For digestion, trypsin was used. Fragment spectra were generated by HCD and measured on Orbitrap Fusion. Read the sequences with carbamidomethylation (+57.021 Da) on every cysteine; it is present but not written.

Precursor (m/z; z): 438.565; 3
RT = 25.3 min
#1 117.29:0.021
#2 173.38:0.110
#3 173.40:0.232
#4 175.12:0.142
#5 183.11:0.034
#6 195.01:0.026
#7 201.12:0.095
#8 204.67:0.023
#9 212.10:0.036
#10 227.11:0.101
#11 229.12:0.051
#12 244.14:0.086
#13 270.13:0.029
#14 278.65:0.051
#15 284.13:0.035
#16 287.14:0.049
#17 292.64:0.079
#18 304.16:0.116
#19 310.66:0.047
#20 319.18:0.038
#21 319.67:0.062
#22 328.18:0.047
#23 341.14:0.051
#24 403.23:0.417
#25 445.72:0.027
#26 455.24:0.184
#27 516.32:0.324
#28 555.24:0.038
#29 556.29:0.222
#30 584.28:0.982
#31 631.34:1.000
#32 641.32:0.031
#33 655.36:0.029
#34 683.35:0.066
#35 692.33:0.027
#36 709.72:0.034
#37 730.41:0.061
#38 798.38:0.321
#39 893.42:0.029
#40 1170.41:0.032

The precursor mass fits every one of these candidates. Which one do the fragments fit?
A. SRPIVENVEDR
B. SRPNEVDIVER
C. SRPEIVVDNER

Pick B, SRPNEVDIVER. Matched b and y ions stand at 2 for A, 12 for B and 3 for C.

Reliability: 0.99
Interpreted peaks:
m/z 175.12: y1+
m/z 201.12: int(EV-CO)
m/z 212.10: int(PN)
m/z 227.11: b2-NH3+
m/z 229.12: int(EV)
m/z 244.14: b2+
m/z 284.13: b5-NH3++
m/z 287.14: y2-NH3+
m/z 292.64: b5++
m/z 304.16: y2+
m/z 341.14: int(PNE)
m/z 403.23: y3+
m/z 455.24: b4+
m/z 516.32: y4+
m/z 555.24: int(PNEVD)
m/z 556.29: a5+
m/z 584.28: b5+
m/z 631.34: y5+
m/z 655.36: a6+
m/z 683.35: b6+
m/z 730.41: y6+
m/z 798.38: b7+